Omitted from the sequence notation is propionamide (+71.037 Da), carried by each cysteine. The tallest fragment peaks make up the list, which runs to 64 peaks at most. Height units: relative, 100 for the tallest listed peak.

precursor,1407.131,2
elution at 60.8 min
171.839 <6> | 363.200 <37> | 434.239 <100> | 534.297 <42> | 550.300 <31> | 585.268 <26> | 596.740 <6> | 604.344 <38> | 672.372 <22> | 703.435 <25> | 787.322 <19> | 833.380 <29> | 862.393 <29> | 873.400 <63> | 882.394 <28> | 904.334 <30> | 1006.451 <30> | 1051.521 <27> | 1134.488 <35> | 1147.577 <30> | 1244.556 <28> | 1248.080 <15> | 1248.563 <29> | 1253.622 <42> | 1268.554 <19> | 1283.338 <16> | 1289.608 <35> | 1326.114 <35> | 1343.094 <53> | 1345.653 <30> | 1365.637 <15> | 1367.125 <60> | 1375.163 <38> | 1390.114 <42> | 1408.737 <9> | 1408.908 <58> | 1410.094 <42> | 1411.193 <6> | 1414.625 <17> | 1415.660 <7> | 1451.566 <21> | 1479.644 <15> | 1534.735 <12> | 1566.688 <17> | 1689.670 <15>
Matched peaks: y4 = 434.239 | y27++ = 1343.094 | y6 = 604.344 | y3 = 363.200 | b13 = 1134.488 | y12-H2O = 1289.608 | y17-NH3++ = 882.394 | b8-H2O = 585.268 | b10-H2O = 787.322 | y15 = 1566.688 | y14 = 1479.644 | y14-CH4SO = 1415.660
Top hit: GAGAASSTDSLDTLSN[Deamidated]GPEGCM[Oxidation]VAVATSR
Reliability: 0.70
Alternatives: GAGAASSTDSLDTLSN[Deamidated]GP[Oxidation]EGCMVAVATSR, 0.15
Positional isomers that this scan does not fully resolve.
Measured neutral mass: 2812.247 Da

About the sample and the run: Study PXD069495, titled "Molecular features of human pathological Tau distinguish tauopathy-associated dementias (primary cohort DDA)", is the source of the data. The biological source of the sample is Homo sapiens. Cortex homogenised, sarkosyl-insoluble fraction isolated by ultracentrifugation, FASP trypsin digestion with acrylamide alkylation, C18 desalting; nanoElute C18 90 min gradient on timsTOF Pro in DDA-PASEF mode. Recorded for this sample: material: cerebral cortex; clinical group: Alzheimer disease; extract: sarkosyl-insoluble fraction. Protease: trypsin. The experiment used timsTOF Pro as its mass spectrometer.